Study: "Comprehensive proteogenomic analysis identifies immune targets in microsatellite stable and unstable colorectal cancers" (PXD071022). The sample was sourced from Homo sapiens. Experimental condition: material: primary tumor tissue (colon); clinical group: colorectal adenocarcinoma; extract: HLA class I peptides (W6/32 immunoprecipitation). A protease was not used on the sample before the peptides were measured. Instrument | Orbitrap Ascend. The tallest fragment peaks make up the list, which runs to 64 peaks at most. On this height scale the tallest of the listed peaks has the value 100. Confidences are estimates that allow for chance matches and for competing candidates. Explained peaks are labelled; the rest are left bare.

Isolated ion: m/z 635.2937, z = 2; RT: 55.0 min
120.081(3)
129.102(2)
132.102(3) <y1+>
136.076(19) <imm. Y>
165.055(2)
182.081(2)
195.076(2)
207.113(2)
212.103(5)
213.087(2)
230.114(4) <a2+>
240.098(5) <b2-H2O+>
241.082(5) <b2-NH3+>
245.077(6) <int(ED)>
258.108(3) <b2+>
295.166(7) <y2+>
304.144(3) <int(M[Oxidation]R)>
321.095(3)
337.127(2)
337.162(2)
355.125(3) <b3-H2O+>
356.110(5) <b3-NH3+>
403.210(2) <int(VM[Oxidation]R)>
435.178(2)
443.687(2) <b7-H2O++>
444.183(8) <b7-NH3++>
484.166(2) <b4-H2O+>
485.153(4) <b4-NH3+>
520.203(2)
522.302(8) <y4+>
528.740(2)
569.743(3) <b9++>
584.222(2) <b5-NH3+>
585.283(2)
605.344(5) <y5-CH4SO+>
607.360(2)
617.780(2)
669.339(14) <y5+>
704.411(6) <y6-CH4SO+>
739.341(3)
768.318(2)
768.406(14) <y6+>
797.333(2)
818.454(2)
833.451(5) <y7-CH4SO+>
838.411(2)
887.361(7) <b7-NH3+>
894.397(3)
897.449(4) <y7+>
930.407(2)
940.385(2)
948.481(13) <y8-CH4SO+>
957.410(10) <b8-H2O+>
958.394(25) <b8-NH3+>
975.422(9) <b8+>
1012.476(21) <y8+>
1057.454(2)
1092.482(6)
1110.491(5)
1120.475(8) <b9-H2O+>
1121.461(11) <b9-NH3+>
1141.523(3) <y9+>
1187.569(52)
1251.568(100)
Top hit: QEDEVM[Oxidation]RAYL - secure
Elemental formula: C53H84N14O20S; Theoretical neutral mass: 1268.5707 Da; Mass error: +1.7 ppm; Bonds covered: 8 of 9; Protein: Actin-related protein 2/3 complex subunit 3 (ARPC3, O15145); Location: 124-133; Taxon: Homo sapiens; Precursor neutral mass: 1268.573 Da; Residues the ladder does not order: R7-A8